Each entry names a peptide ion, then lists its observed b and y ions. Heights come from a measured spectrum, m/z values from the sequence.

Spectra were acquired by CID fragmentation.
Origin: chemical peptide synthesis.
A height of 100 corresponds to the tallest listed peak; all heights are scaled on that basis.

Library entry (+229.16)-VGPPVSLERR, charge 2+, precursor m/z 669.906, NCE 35
329.2386	13	b1
330.6930	2	y5(2+)
331.2201	30	y2
386.2601	12	b2
460.2627	33	y3
477.2800	7	y8(2+)
483.3128	1	b3
505.7907	7	y9(2+)
573.3467	3	y4
580.3656	2	b4
582.8505	18	b9(2+)
679.4340	6	b5
759.4471	1	y6
766.4661	4	b6
856.4999	1	y7
879.5501	3	b7
953.5527	11	y8
1008.5927	61	b8
1010.5742	18	y9
1164.6938	100	b9

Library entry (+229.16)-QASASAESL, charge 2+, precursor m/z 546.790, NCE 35
219.1339	42	y2
348.1765	12	y3
358.2288	6	b1
419.2137	9	y4
429.2659	15	b2
506.2457	27	y5
516.2979	21	b3
577.2828	6	y6
587.3350	15	b4
664.3148	6	y7
674.3671	15	b5
745.4042	33	b6
874.4468	100	b7
961.4788	6	b8

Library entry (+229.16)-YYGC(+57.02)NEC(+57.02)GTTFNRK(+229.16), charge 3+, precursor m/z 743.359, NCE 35
376.2757	27	y1
393.2336	27	b1
526.8062	18	y7(2+)
556.2969	27	b2
606.8215	100	y8(2+)
613.3184	18	b3
671.3428	18	y9(2+)
728.3643	82	y10(2+)
773.3490	18	b4
808.3796	18	y11(2+)
836.8903	45	y12(2+)
887.3919	18	b5
918.4219	73	y13(2+)
926.9009	9	b13(2+)
1016.4345	55	b6
1233.4866	9	b8

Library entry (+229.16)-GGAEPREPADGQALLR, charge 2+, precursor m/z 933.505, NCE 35
344.2131	2	b2
415.2502	3	b3
544.2928	24	b4
605.3067	11	b10(2+)
641.3456	2	b5
657.4042	100	y6
661.8624	25	y12(2+)
697.8467	3	b12(2+)
733.3653	6	b13(2+)
772.4312	2	y7
790.4130	9	y15(2+)
797.4467	6	b6
846.4493	10	b15(2+)
940.5211	9	y9
1069.5636	3	y10
1094.5792	2	b9
1209.6061	83	b10
1322.7175	7	y12
1691.8914	4	b15

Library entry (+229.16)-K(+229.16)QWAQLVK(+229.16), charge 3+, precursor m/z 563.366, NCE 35
358.7470	14	y4(2+)
376.2757	57	y1
451.2866	43	b3(2+)
475.3441	57	y2
486.8052	57	b4(2+)
550.8345	100	b5(2+)
588.4282	29	y3
607.3765	57	b6(2+)
656.9107	29	b7(2+)
716.4868	29	y4
787.5239	29	y5

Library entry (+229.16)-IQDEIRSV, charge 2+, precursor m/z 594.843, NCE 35
205.1183	2	y2
302.1767	1	y5(2+)
343.2543	13	b1
361.2194	2	y3
471.3128	10	b2
474.3035	100	y4
492.7874	58	b6(2+)
536.3034	32	b7(2+)
603.3461	60	y5
715.3824	93	b4
718.3730	4	y6
828.4664	13	b5
846.4316	16	y7

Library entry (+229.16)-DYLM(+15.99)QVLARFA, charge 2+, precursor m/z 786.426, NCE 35
237.1234	1	y2
345.1971	36	b1
393.2245	6	y3
402.7400	7	y7(2+)
464.2616	14	y4
476.2577	3	y8(2+)
508.2605	19	b2
577.3456	16	y5
614.3314	4	y10(2+)
621.3445	26	b3
668.3682	52	b9(2+)
676.4141	15	y6
741.9025	79	b10(2+)
768.3799	100	b4
804.4727	12	y7
896.4385	18	b5
951.5081	8	y8
995.5070	21	b6
1064.5922	9	y9
1108.5909	10	b7
1179.6282	10	b8
1227.6554	30	y10
1335.7292	1	b9

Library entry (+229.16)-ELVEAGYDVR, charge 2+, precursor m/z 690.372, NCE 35
274.1874	58	y2
359.2128	9	b1
472.2969	9	b2
571.3653	9	b3
609.2991	2	y5
680.3362	9	y6
700.4079	15	b4
771.4450	7	b5
809.3788	4	y7
828.4664	5	b6
908.4472	7	y8
991.5298	5	b7
1021.5313	6	y9
1106.5568	100	b8
1205.6251	5	b9

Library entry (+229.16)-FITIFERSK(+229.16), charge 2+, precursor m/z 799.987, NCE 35
374.7294	2	y4(2+)
376.2757	33	y1
377.2386	86	b1
448.2636	2	y5(2+)
463.3078	34	y2
490.3227	59	b2
504.8056	5	y6(2+)
555.3295	10	y7(2+)
568.8369	16	b7(2+)
591.3704	58	b3
611.8715	13	y8(2+)
612.3529	6	b8(2+)
619.4089	91	y3
704.4544	46	b4
748.4515	27	y4
851.5228	29	b5
895.5199	64	y5
980.5654	70	b6
1008.6039	39	y6
1109.6516	100	y7
1136.6665	18	b7
1222.7357	73	y8
1223.6986	40	b8